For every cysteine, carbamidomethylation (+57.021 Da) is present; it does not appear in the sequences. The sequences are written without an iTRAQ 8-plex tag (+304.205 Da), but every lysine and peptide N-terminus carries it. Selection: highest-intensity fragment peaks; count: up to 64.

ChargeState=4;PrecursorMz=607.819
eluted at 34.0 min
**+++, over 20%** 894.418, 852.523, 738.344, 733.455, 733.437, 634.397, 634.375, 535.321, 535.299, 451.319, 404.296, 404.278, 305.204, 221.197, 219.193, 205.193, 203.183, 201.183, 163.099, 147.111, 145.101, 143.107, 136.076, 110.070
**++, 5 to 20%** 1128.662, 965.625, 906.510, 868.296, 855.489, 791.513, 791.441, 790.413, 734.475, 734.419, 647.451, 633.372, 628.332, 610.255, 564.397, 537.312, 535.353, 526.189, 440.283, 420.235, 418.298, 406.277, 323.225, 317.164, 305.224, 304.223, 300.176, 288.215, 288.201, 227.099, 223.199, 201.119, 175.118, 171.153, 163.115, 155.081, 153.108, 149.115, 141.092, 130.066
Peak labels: 451.32 [y1]; 564.40 [y2]; 855.49 [y5]; 404.28 [b1]; 535.32 [b2]; 634.40 [b3]; 733.46 [b4]; 110.07 [imm(H)]
Rank 1: VMVVVTDGESHDGSM(ox)LK (confidence 0.90)
Calculated monoisotopic mass: 2427.2599 Da; Matched intensity: 31%; Bonds covered: 7 of 16; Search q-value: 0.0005; From protein: VWFA domain-containing protein (ITGA2, A0ABI7XWL7); Protein's organism: Felis catus

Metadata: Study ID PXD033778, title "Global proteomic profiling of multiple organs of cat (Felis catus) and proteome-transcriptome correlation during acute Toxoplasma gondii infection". The analysed material came from Felis catus. Experimental condition: time: 7 days post-infection. Enzyme used for proteolysis: trypsin. Data were collected on TripleTOF 5600.